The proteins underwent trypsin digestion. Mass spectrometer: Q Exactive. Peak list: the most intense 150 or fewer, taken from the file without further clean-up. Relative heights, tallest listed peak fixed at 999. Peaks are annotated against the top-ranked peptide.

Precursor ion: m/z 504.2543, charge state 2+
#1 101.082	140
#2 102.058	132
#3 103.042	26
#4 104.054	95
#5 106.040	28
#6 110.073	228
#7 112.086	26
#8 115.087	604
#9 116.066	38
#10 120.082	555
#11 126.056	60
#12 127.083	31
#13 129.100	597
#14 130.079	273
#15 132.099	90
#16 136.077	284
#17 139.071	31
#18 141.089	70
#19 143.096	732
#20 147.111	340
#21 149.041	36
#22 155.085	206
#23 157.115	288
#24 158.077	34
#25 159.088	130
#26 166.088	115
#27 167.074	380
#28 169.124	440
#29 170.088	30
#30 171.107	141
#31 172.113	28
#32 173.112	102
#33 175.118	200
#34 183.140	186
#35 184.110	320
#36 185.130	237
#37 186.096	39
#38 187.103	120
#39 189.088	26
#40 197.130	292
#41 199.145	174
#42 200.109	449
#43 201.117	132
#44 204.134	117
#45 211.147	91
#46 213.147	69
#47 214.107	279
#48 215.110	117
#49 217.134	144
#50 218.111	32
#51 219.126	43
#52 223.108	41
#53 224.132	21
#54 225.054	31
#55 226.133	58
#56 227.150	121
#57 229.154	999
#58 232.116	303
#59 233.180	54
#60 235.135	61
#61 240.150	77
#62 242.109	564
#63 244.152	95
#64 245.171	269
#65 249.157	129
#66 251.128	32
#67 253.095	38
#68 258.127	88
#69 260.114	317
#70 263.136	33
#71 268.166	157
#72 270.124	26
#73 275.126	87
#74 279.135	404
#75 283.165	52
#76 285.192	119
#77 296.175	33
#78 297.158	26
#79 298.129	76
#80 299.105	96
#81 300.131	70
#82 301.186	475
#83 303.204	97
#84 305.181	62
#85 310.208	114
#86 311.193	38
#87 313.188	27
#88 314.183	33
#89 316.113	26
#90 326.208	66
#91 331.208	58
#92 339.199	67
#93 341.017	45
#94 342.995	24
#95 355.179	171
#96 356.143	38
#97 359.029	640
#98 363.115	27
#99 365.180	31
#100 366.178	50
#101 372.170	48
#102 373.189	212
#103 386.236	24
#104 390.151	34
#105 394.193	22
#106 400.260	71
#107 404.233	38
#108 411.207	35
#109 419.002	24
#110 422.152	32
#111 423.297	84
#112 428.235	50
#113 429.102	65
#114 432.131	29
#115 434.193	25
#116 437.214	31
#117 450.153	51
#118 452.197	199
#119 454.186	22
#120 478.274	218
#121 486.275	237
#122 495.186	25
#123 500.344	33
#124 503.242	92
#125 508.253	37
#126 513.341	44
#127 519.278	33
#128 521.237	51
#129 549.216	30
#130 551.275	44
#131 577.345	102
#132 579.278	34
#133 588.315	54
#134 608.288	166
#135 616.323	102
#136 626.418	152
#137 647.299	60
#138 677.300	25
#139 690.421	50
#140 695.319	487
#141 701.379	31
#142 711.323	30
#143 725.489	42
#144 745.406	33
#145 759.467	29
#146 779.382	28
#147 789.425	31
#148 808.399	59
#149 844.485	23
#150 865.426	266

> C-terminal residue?
The residue is lysine (K).

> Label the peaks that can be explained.
115.087: a2 | 147.111: y1 | 229.154: y2-NH3 | 285.192: y3-H2O | 303.204: y3 | 313.188: b4 | 452.197: y4 | 551.275: y5 | 608.288: y6 | 677.300: y7-H2O | 695.319: y7 | 808.399: y8 | 865.426: y9

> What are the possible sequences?
AAGLSGVC(+45.99)GVK (almost certain)

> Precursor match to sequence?
Referenced to the computed m/z of 504.2543, the error is +0.1 ppm.